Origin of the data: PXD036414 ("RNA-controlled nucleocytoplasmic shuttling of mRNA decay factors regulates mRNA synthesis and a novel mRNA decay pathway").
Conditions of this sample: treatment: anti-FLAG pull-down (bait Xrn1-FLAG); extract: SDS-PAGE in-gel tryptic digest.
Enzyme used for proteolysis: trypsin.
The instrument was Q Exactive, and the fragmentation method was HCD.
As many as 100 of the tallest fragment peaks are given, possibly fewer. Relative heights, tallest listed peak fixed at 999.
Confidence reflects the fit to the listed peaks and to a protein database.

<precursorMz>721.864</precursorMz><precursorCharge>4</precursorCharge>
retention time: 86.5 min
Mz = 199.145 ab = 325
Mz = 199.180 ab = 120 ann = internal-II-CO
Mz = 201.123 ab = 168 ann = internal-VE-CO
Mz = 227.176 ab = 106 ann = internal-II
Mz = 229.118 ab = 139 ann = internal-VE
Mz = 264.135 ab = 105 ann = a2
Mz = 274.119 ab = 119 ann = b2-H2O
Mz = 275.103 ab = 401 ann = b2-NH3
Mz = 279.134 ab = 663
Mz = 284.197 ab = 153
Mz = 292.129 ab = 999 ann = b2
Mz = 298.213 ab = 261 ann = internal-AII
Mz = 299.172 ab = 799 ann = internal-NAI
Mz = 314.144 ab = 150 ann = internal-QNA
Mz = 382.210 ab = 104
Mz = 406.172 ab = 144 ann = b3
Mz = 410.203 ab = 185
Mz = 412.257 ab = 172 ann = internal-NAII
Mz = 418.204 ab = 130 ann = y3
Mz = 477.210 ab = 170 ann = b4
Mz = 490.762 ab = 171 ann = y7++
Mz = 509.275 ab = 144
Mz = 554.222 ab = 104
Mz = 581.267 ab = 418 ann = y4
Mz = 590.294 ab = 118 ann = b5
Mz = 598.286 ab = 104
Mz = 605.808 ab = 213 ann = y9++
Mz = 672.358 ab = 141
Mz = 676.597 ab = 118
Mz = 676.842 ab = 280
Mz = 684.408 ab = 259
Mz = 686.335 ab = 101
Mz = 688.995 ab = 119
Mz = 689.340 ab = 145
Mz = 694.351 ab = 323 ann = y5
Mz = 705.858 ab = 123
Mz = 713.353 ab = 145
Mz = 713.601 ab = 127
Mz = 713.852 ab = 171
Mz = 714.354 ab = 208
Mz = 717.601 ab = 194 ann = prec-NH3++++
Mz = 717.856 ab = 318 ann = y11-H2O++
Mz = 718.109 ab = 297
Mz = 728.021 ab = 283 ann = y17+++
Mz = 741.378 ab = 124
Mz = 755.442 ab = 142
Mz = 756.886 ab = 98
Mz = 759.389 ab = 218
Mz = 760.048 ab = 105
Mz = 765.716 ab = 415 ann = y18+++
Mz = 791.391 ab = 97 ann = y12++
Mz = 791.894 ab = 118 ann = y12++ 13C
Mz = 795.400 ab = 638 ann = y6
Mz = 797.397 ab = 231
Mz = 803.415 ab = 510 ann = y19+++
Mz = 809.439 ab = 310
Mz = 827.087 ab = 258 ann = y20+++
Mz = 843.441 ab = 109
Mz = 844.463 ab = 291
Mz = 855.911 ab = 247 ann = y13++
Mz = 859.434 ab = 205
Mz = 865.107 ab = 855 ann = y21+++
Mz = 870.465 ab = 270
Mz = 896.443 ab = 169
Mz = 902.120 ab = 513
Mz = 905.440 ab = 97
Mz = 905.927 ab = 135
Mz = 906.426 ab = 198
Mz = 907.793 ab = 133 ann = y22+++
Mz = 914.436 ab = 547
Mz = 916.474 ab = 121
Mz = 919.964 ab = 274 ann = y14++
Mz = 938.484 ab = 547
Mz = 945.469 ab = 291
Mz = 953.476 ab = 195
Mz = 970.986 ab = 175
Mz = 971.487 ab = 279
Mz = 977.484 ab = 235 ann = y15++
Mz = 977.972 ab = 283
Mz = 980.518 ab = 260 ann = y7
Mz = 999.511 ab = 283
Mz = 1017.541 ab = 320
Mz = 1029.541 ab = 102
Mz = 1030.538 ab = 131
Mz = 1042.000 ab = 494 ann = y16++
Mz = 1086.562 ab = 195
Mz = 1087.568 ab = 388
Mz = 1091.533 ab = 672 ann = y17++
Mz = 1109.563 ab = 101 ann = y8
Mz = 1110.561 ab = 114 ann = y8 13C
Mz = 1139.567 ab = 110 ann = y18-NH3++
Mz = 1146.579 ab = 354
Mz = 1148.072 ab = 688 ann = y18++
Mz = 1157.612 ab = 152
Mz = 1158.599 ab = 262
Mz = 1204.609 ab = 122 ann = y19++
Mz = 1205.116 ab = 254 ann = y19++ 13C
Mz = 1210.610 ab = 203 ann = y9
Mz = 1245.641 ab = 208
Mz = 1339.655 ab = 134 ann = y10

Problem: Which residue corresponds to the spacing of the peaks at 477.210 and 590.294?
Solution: The difference is 113.084, which corresponds to leucine or isoleucine (L/I), residue mass 113.084.

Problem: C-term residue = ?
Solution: It is arginine (R).

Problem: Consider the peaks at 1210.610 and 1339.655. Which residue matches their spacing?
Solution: Taking the difference yields 129.045, in agreement with glutamate (E), residue mass 129.043.

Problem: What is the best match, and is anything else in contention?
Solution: YQNAIIVEDKEELETEK[Carbamidomethyl]TIYNER
Estimated confidence: highly likely, 90%
Alternatives: -